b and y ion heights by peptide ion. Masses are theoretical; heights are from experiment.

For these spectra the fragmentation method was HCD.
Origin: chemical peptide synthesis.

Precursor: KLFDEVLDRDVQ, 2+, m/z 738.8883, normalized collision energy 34
[147.076,166] "y(1)"
[242.186,255] "b(2)"
[246.145,27] "y(2)"
[389.255,170] "b(3)"
[487.251,30] "y(8)^2"
[504.282,201] "b(4)"
[517.273,414] "y(4)"
[558.806,22] "b(9)^2"
[616.320,362] "b(10)^2"
[632.300,213] "y(5)"
[633.324,94] "b(5)"
[665.854,157] "b(11)^2"
[732.393,76] "b(6)"
[745.384,406] "y(6)"
[844.452,336] "y(7)"
[960.504,39] "b(8)"
[973.495,458] "y(8)"
[1088.522,481] "y(9)"
[1231.632,34] "b(10)"
[1235.590,999] "y(10)"
[1330.700,28] "b(11)"
[1348.674,352] "y(11)"

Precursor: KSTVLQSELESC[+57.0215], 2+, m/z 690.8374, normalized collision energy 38
[179.048,999] "y(1)"
[216.134,26] "b(2)"
[266.081,665] "y(2)"
[317.182,14] "b(3)"
[372.716,4] "b(7)^2"
[395.123,13] "y(3)"
[416.250,56] "b(4)"
[437.237,3] "b(8)^2"
[508.207,7] "y(4)"
[529.334,54] "b(5)"
[657.393,42] "b(6)"
[744.425,22] "b(7)"
[873.468,68] "b(8)"
[986.552,26] "b(9)"
[1115.594,12] "b(10)"
[1202.626,2] "b(11)"

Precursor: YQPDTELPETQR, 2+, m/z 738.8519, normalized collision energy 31
[175.119,69] "y(1)"
[292.129,197] "b(2)"
[303.178,16] "y(2)"
[372.206,6] "y(6)^2"
[404.225,56] "y(3)"
[533.268,16] "y(4)"
[593.291,368] "y(10)^2"
[630.321,833] "y(5)"
[657.320,6] "y(11)^2"
[743.405,300] "y(6)"
[872.447,191] "y(7)"
[973.495,297] "y(8)"
[1088.522,181] "y(9)"
[1185.575,999] "y(10)"

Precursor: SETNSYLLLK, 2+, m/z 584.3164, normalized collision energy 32
[147.113,365] "y(1)"
[217.082,999] "b(2)"
[260.197,406] "y(2)"
[318.130,113] "b(3)"
[373.281,380] "y(3)"
[432.173,13] "b(4)"
[476.279,5] "y(8)^2"
[486.365,262] "y(4)"
[519.205,19] "b(5)"
[649.428,249] "y(5)"
[682.268,6] "b(6)"
[736.460,491] "y(6)"
[795.352,6] "b(7)"
[850.503,419] "y(7)"
[951.551,877] "y(8)"

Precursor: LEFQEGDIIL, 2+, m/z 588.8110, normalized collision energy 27
[132.102,584] "y(1)"
[243.134,161] "b(2)"
[245.186,453] "y(2)"
[518.261,91] "b(4)"
[647.304,107] "b(5)"
[819.352,754] "b(7)"
[932.436,999] "b(8)"
[1045.520,167] "b(9)"